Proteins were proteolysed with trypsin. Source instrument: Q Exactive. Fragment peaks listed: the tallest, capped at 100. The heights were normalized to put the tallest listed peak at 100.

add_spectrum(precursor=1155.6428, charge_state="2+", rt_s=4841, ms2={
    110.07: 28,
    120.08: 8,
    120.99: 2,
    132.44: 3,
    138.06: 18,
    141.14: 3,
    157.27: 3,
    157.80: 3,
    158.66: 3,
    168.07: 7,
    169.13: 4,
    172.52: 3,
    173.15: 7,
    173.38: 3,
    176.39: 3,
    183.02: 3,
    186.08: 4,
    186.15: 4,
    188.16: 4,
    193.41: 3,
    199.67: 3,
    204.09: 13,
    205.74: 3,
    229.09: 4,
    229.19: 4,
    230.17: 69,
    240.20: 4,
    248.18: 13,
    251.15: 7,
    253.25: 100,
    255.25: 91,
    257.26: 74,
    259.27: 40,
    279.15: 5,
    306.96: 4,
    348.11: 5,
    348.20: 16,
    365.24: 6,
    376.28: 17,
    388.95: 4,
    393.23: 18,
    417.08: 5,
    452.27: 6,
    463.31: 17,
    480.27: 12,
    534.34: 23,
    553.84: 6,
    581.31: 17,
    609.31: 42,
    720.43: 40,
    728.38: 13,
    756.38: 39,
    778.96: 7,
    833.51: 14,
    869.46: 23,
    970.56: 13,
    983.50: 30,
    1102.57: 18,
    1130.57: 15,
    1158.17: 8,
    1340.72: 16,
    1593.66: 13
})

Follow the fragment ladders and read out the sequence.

The precursor ion (m/z 1155.6428, charge 2+) has a neutral mass of 2309.271 Da.

Beginning at water plus a proton (19.018), read the y ions from the C-terminus:
y1 376.28: +357.26 = K(+229.16)
y2 463.31: +87.03 = S
y3 534.34: +71.03 = A
y4 720.43: +186.09 = W
y5 833.51: +113.08 = L/I
y6 970.56: +137.05 = H
From the last y ion up to MH+: 1339.72 = residues left unassigned

Take a proton (1.007) as the start and read the b series from the N-terminus:
b1 393.23: +392.22 = Y with the terminal +229.16
b2 480.27: +87.04 = S
b3 609.31: +129.04 = E
b4 756.38: +147.07 = F
b5 869.46: +113.08 = L/I
b6 983.50: +114.04 = N
b7 1130.57: +147.07 = F
b9 1340.72: +210.15 = perhaps L/I + P (order unknown)

Reading, N- to C-terminus: (+229.16)-YSEFLNF(210.15 Da)HLWASK(+229.16) (unresolved stretches are given as masses). L is written for L/I.

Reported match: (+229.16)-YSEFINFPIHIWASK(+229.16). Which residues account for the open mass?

Gap 210.15 -> PI (210.137)
The whole peptide comes to 2309.261 Da, against 2309.271 measured.

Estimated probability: 0.99
Matched peaks: [(230.17, "intact tag"), (609.31, "b3"), (720.43, "y4"), (756.38, "b4"), (983.50, "b6"), (110.07, "Imm-H"), (869.46, "b5"), (534.34, "y3"), (393.23, "b1"), (1102.57, "a7"), (376.28, "y1"), (463.31, "y2"), (581.31, "a3"), (1340.72, "b9"), (348.20, "int(PIH)"), (1130.57, "b7"), (833.51, "y5"), (970.56, "y6"), (728.38, "a4"), (480.27, "b2"), (120.08, "Imm-F"), (452.27, "a2"), (365.24, "a1")]